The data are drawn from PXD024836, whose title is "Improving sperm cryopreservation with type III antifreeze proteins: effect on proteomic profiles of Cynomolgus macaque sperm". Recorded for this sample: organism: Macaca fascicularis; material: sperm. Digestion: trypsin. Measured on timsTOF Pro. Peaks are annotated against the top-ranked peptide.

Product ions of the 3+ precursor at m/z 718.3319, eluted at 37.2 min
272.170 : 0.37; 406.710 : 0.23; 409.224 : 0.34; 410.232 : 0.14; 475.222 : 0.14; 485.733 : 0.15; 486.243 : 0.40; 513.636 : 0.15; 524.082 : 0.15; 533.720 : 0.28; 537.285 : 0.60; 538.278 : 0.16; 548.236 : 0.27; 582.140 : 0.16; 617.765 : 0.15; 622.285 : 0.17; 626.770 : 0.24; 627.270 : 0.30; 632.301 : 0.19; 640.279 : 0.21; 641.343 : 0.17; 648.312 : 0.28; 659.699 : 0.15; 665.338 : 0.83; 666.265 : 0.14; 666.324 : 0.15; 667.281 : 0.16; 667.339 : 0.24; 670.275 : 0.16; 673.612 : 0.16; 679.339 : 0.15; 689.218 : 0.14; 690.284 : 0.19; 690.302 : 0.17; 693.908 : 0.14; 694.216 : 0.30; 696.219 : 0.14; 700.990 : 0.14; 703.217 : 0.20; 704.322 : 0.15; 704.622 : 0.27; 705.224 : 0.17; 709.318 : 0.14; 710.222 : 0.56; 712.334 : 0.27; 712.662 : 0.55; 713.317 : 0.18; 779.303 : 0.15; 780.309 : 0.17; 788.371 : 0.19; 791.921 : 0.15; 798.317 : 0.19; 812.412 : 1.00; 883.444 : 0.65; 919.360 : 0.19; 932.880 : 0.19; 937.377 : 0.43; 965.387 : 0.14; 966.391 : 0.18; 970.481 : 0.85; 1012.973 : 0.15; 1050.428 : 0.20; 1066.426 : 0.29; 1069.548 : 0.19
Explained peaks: 272.170 y2+; 409.224 y3+; 537.285 y4+; 665.338 y5+; 812.412 y6+; 406.710 y6++; 883.444 y7+; 970.481 y8+; 1069.548 y9+; 648.312 y5-NH3+; 779.303 b7-H2O+; 965.387 b8-H2O+; 1066.426 b9-H2O+; 533.720 b9-H2O++; 626.770 b11-H2O++; 627.270 b11-NH3++; 712.334 precursor-H2O+++; 712.662 precursor-NH3+++
Call: EEGVNHMWTVSAFQQHPR
Estimated confidence: 0.90
Modified residues: none | Intensity explained: 46% | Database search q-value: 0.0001 | Neutral mass: 2151.974 Da | Specificity: one end was not made by the enzyme | Residues whose order the peaks leave open: E1-T9, P17-R18